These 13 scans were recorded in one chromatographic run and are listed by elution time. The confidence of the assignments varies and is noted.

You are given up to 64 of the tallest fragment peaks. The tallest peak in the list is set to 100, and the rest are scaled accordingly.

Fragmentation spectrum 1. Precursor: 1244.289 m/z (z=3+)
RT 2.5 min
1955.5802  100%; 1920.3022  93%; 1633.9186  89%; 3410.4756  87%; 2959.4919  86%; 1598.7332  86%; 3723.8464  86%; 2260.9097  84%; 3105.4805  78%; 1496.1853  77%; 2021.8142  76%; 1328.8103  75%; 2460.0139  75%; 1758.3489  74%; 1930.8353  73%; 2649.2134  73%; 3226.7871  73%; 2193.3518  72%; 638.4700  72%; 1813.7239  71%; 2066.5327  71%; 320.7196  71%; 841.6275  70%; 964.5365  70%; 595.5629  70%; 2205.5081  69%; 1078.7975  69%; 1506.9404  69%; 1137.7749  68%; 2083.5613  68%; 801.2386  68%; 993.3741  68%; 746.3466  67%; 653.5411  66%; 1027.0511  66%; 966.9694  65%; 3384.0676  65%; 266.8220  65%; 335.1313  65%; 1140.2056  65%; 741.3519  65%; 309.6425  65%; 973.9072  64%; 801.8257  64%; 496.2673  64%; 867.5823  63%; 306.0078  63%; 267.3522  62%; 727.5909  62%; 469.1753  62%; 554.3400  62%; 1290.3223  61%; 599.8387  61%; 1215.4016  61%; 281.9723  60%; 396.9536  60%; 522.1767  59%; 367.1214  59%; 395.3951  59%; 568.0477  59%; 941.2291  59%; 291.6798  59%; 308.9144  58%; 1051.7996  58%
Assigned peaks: no assignments
Possible peptides: no reliable match

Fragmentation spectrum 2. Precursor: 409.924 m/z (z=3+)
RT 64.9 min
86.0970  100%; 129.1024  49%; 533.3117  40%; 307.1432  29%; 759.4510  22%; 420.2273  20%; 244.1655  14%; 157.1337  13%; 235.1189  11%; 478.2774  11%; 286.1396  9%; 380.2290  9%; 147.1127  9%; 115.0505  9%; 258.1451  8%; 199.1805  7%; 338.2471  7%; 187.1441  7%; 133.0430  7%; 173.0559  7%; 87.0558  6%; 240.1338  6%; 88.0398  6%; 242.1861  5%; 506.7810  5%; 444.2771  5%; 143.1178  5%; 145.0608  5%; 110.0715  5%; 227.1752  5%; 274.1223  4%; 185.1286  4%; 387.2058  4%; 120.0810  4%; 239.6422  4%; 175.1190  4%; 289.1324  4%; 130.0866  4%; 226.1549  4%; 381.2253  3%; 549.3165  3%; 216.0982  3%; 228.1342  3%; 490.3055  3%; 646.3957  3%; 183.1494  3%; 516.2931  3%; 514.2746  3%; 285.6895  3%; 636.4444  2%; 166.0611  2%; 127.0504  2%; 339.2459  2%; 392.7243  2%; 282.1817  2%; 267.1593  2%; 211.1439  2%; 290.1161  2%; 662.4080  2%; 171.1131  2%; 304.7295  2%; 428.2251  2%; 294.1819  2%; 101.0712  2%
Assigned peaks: no assignments
Possible peptides: not identified

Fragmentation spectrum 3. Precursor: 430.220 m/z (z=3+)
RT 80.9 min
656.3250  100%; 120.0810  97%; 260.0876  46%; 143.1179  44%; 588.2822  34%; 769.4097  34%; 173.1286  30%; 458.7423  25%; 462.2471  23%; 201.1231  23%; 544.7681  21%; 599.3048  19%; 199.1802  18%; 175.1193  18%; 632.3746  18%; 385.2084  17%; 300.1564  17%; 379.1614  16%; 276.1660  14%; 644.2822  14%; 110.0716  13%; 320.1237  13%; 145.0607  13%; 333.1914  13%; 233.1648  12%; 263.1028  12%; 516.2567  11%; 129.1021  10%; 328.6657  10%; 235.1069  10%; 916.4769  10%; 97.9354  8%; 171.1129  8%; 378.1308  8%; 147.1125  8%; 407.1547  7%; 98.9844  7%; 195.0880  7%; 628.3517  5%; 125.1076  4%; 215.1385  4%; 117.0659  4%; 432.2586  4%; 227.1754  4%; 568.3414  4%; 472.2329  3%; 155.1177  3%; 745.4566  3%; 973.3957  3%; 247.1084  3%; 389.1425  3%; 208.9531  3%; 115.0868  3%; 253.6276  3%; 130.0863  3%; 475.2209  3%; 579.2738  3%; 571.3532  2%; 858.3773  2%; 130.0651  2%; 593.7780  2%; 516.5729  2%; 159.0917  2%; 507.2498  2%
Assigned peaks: no assignments
Possible peptides: unidentified

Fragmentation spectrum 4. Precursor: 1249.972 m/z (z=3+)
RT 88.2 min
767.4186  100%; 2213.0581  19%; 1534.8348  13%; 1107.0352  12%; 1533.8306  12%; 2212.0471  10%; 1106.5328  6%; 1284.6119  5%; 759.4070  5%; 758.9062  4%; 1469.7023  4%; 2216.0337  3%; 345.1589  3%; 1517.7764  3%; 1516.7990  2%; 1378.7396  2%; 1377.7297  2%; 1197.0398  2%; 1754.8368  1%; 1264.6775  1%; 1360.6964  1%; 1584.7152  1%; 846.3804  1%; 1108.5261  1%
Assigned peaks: no assignments
Possible peptides: unknown

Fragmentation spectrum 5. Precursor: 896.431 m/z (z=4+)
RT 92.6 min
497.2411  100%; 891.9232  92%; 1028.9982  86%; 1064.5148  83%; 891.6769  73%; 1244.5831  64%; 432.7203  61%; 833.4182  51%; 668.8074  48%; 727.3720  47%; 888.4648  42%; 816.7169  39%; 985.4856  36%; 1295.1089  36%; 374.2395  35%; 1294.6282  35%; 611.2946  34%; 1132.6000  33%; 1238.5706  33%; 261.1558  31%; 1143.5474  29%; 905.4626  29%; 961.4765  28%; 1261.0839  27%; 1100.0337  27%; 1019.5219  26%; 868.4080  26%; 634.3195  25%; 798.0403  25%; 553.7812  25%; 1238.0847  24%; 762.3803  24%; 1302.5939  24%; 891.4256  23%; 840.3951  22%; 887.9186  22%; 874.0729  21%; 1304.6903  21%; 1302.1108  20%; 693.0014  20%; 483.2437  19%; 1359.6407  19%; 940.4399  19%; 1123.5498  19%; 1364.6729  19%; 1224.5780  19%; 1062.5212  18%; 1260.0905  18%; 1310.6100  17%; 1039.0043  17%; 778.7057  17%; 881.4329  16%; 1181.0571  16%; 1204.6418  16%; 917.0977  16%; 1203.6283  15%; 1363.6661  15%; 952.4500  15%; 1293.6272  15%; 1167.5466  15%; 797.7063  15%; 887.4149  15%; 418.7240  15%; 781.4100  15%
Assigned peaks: no assignments
Possible peptides: not identified

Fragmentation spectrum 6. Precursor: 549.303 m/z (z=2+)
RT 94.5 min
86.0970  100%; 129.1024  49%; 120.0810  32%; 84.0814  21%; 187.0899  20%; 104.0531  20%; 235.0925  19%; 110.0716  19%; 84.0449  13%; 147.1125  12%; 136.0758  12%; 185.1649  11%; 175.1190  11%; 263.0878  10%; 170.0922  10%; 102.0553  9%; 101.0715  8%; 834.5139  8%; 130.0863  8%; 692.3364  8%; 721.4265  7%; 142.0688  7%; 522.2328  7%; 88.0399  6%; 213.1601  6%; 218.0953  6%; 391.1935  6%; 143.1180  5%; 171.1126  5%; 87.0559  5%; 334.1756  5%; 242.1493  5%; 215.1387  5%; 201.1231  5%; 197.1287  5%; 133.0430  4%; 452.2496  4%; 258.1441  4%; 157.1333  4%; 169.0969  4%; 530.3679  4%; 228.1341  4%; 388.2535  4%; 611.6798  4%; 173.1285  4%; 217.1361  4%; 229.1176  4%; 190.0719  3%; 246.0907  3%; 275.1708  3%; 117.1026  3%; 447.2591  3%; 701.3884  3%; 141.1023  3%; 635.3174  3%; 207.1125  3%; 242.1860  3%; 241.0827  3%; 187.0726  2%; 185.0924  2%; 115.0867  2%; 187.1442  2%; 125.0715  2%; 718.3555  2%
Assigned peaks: no assignments
Possible peptides: no peptide assigned

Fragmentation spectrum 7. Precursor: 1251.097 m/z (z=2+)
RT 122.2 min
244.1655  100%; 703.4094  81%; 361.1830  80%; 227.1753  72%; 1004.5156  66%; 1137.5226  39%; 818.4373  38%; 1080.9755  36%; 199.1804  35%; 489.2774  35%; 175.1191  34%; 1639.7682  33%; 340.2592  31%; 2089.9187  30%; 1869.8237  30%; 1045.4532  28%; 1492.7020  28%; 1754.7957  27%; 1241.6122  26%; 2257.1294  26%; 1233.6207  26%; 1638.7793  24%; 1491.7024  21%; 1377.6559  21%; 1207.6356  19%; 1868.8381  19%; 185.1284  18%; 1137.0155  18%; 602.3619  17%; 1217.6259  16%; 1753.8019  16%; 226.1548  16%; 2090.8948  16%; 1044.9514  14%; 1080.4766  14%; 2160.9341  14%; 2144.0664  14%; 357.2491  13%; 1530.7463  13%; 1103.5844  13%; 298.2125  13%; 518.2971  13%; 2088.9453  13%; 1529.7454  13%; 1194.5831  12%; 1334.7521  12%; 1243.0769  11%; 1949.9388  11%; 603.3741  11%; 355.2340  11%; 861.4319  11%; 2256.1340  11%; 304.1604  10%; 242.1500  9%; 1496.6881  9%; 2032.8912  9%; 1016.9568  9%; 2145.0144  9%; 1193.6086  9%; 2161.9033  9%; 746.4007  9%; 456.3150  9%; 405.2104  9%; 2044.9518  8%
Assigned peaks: no assignments
Possible peptides: no confident match
Some peaks fit a peptide that may have been co-isolated: LLLAGYDDFNC(cam)NVWDTLKGER, charge 2, m/z 1250.09; its peaks: y1 = 175.1191; b2 = 227.1753; y2 = 304.1604; b3 = 340.2592; y3 = 361.1830; y4 = 489.2774; y5 = 602.3619; y6 = 703.4094; y7 = 818.4373; b8 = 861.4319; y8 = 1004.5156; y9 = 1103.5844; y10 = 1217.6259; y11 = 1377.6559; y12 = 1491.7024; y13 = 1638.7793; y14 = 1753.8019

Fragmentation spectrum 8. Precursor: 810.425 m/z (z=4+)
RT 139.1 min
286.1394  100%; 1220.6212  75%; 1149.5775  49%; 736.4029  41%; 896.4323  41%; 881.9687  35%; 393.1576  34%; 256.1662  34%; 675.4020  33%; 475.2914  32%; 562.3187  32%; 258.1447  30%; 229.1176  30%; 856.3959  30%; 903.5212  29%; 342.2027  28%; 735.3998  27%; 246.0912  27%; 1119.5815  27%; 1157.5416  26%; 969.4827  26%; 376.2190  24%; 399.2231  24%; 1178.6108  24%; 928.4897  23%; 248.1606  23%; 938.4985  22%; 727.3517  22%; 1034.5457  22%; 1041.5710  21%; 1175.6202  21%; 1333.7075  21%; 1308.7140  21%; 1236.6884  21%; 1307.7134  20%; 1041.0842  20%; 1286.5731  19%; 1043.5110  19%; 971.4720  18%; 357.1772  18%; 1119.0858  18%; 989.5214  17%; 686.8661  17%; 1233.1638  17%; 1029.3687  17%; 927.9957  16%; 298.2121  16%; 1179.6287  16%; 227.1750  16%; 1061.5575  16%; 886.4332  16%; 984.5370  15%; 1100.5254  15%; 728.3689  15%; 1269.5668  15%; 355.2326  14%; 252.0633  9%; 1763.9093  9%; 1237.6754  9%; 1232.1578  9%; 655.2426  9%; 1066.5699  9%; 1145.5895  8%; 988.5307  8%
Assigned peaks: y5 = 727.3517; y6 +E = 856.3959; y7 +L = 969.4827; y8 +M = 1100.5254; b2 +II = 227.1750; b3 +Q = 355.2326; b12++ = 686.8661; b19-NH3++ = 1061.5575
Possible peptides: {"IIQLGEREFANTLLGVQQQMLEFNQYR": "fairly confident, 90%"}
Modifications: none | Calculated mass: 3237.6605 Da

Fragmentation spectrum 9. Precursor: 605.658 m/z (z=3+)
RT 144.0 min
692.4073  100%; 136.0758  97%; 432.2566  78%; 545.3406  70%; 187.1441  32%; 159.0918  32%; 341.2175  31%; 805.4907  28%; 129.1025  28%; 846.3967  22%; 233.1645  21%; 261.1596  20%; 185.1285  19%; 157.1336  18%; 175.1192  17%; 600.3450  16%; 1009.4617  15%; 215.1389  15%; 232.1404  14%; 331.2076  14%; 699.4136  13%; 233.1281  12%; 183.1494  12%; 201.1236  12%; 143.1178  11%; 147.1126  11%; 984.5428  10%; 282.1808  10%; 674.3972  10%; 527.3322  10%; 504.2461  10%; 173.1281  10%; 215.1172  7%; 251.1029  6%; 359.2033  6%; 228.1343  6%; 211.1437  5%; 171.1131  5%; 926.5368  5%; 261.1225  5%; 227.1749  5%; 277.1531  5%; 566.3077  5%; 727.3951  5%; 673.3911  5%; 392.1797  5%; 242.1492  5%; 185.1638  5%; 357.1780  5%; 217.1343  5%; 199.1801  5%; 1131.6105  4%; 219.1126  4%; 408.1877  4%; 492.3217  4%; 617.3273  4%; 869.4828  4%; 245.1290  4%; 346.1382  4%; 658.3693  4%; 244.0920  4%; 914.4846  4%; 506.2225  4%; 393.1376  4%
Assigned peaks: no assignments
Possible peptides: unknown

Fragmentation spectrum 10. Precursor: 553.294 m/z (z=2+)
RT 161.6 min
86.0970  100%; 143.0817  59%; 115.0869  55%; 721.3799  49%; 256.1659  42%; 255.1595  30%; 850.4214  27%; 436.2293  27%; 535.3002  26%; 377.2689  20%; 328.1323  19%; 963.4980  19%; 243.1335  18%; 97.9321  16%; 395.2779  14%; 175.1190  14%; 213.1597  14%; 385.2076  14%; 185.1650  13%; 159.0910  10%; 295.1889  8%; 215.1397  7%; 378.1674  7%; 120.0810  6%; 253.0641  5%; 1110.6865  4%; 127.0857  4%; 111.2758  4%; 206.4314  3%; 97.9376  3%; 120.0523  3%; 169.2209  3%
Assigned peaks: no assignments
Possible peptides: not identified

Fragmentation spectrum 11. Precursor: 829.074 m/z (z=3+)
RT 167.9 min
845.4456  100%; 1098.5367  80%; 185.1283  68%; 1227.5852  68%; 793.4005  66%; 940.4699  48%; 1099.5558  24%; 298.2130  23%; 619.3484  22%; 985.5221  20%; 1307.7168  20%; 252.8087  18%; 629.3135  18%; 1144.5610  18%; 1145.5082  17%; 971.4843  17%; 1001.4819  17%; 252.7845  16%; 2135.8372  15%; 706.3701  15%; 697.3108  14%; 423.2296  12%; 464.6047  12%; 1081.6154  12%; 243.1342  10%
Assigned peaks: no assignments
Possible peptides: no peptide assigned

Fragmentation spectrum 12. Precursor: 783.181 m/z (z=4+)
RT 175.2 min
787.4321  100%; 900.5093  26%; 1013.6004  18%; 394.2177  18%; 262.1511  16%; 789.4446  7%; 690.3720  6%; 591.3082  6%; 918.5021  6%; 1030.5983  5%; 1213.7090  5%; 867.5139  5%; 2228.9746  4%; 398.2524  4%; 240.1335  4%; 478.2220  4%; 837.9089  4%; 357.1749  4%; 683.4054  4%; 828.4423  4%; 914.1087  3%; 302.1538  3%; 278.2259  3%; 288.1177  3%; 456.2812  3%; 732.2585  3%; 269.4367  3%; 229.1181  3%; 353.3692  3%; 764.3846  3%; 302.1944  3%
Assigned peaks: no assignments
Possible peptides: unknown

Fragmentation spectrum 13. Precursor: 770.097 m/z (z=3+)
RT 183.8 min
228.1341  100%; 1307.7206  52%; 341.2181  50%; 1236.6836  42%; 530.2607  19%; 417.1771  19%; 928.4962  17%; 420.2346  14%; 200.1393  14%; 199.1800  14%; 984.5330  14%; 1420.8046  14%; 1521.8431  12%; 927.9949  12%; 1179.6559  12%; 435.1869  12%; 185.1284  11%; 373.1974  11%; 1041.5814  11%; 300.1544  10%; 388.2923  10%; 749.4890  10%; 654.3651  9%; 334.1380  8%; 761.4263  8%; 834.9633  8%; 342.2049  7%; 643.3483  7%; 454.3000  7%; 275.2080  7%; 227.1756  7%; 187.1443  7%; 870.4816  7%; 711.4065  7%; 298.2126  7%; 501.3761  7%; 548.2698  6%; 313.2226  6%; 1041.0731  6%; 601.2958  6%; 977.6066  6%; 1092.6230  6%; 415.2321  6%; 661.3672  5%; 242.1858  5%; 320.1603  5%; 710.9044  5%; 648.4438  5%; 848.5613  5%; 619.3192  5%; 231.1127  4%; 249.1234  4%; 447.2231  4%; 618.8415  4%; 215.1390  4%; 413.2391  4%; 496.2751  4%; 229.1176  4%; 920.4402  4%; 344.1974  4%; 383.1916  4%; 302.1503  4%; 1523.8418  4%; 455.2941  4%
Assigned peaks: no assignments
Possible peptides: no confident match

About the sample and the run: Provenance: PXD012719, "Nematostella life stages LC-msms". Sample organism: Nematostella vectensis. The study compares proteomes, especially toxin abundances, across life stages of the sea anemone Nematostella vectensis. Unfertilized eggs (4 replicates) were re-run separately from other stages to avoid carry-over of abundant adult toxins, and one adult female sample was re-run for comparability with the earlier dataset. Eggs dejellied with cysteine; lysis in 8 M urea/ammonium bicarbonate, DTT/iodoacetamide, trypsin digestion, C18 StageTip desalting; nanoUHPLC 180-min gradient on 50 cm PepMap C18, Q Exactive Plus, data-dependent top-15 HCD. The digesting enzyme was trypsin. Peptide fragmentation: HCD.